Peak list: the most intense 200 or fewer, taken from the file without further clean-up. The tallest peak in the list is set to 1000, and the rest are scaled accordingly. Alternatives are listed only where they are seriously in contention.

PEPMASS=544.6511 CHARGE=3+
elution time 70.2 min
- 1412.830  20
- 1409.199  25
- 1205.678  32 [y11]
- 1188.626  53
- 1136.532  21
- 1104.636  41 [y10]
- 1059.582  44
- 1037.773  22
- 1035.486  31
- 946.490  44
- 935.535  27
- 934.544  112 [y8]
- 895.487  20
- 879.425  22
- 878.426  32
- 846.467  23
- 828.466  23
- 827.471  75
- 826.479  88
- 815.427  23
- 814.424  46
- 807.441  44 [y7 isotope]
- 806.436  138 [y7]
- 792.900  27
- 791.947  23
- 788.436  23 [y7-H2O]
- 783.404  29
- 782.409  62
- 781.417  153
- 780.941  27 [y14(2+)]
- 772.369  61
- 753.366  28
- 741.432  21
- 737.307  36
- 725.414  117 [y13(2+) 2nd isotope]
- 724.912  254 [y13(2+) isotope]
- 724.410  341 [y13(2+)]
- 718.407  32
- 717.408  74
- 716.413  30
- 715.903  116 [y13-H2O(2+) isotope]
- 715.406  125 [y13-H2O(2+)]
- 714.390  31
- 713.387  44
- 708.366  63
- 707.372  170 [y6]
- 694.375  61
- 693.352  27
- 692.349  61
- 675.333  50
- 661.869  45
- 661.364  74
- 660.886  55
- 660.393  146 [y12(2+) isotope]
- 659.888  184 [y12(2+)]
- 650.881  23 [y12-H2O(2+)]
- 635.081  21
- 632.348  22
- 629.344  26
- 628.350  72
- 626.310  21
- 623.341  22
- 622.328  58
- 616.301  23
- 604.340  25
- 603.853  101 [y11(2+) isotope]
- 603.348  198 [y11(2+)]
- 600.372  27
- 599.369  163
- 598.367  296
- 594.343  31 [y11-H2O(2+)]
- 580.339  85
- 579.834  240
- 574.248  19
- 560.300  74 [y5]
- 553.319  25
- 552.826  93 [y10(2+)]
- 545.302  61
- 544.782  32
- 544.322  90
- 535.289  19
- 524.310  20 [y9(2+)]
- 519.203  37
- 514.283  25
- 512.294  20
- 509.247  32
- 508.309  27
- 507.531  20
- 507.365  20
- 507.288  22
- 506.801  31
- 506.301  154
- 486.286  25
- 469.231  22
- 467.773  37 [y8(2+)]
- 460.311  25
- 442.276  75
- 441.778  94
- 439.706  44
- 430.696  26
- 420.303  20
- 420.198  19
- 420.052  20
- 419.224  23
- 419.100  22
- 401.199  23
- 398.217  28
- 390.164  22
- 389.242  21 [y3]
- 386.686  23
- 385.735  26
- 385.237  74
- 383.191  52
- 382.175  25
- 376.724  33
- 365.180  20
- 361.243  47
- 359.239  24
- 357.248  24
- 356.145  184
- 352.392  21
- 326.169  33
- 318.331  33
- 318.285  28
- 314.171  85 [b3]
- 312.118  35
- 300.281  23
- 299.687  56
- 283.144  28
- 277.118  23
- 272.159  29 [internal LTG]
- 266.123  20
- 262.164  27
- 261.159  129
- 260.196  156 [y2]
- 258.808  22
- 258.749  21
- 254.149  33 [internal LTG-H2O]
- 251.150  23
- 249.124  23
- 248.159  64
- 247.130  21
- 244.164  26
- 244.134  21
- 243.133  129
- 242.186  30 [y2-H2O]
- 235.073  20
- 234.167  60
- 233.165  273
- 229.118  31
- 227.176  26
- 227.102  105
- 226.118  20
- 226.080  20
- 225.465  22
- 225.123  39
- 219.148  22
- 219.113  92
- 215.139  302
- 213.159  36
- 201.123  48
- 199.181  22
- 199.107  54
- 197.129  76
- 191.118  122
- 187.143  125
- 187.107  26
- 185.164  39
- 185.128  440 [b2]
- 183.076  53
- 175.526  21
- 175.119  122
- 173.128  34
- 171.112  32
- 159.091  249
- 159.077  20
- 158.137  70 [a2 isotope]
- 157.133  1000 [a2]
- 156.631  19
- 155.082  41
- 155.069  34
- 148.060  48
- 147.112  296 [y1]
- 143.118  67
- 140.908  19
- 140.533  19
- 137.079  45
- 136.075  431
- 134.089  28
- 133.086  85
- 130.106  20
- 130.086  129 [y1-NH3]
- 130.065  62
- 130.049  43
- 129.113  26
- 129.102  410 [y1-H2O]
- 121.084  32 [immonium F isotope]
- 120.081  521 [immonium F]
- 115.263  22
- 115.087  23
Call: ALELTGLKVFGNEIK (firm)
Monoisotopic mass: 1630.9294 Da; Share of listed intensity explained: 40%; Backbone bonds with an ion: 13 of 14; From protein: Nucleolin (NCL, P19338); Position in protein: 363-377; Organism: Homo sapiens; Stretches of unproven order: G11-N12

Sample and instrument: The origin of the sample is Homo sapiens. Recorded for this sample: strain: HEK293; material: cell lysate; extract: GFP-Trap affinity pull-down. The protease used was trypsin. Instrument: Q Exactive HF-X (fragmentation by HCD).